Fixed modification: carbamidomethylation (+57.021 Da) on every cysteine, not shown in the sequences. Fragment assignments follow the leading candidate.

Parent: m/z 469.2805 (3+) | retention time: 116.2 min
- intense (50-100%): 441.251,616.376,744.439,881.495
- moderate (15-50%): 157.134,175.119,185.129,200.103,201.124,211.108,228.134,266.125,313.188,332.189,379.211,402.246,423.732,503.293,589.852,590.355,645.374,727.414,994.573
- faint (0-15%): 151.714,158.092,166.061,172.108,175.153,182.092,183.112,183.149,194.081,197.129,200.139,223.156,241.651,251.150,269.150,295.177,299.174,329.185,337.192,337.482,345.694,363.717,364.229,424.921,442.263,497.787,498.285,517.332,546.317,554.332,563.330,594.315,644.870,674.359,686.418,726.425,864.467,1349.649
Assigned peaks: 175.119 -> y1; 402.246 -> y4; 503.293 -> y5; 616.376 -> y6; 744.439 -> y7; 881.495 -> y8; 441.251 -> y8²⁺; 994.573 -> y9; 497.787 -> y9²⁺; 554.332 -> y10²⁺; 589.852 -> y11²⁺; 228.134 -> b2; 299.174 -> b3; 158.092 -> y1-NH3; 726.425 -> y7-H2O; 727.414 -> y7-NH3; 363.717 -> y7-H2O²⁺; 864.467 -> y8-NH3; 644.870 -> y12-H2O²⁺; 211.108 -> b2-NH3; 645.374 -> b6-NH3; 200.139 -> a2; 157.134 -> internal AI-CO; 172.108 -> internal QA-CO; 185.129 -> internal AI; 200.103 -> internal QA; 223.156 -> internal IH-CO; 251.150 -> internal IH; 266.125 -> internal HQ; 313.188 -> internal QAI; 329.185 -> internal LTGG; 379.211 -> internal IHQ; 498.285 -> y9²⁺ 13C; 590.355 -> y11²⁺ 13C
Suggested sequence: VQAIIHQLTGGIR - 99%
PTMs: none
Formula: C62H108N20O17
Calculated monoisotopic mass: 1404.8201 Da
Mass error: -0.3 ppm
Share of listed intensity explained: 75%
Bond coverage: 9 of 12
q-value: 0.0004
Source protein: Inosine-5'-monophosphate dehydrogenase (guaB, Q1LND2)
Protein positions: 427-439
Protein's organism: Cupriavidus metallidurans
Measured neutral mass: 1404.820 Da
Order taken from the database: V1-Q2, G10-I12

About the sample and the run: In terms of species, the sample is from Cupriavidus metallidurans CH34. The proteins had been digested by trypsin. Spectra were recorded on Orbitrap Exploris 480 using HCD fragmentation.